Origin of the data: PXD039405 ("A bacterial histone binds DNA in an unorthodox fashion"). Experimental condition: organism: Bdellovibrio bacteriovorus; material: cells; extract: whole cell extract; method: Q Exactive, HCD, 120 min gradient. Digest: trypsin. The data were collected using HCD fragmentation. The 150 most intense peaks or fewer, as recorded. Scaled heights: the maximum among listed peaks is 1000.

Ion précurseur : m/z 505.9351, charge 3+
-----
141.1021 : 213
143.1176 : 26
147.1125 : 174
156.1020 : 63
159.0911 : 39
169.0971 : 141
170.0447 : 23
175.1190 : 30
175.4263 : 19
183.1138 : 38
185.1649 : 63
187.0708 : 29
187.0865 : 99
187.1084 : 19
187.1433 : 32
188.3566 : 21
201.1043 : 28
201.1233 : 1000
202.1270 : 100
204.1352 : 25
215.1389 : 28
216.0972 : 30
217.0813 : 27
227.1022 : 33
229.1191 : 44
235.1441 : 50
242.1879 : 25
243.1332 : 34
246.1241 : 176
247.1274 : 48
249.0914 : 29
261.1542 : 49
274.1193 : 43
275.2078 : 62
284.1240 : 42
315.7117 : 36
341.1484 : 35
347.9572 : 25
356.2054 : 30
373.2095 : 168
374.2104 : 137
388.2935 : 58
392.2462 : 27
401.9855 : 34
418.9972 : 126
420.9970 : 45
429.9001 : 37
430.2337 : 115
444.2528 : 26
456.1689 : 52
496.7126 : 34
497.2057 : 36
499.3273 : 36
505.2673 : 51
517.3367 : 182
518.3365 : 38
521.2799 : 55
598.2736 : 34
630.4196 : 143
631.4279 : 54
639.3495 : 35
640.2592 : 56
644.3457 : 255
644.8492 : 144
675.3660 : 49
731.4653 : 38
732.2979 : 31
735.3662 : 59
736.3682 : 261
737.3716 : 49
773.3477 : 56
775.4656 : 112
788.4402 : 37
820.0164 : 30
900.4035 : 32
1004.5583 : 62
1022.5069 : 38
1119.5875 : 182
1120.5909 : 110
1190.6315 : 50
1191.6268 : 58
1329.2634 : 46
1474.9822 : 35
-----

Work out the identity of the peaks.
141.1021 internal PA-CO, 147.1125 y1, 169.0971 internal PA, 187.0708 internal AD, 187.1433 internal TI-CO, 201.1233 a2, 202.1270 a2 isotope, 215.1389 internal TI, 217.0813 internal DT, 229.1191 b2, 242.1879 internal IK, 243.1332 internal IE, 275.2078 y2, 284.1240 internal PAD, 315.7117 y5++, 341.1484 internal PADG, 388.2935 y3, 429.9001 y12+++, 499.3273 y4-H2O, 517.3367 y4, 518.3365 y4 isotope, 630.4196 y5, 631.4279 y5 isotope, 644.3457 y12++, 644.8492 y12++ isotope, 731.4653 y6, 1004.5583 y9, 1119.5875 y10, 1120.5909 y10 isotope, 1190.6315 y11, 1191.6268 y11 isotope

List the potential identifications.
DIPADGDTTIEIKK
ID confidence: high
Other candidates: none in contention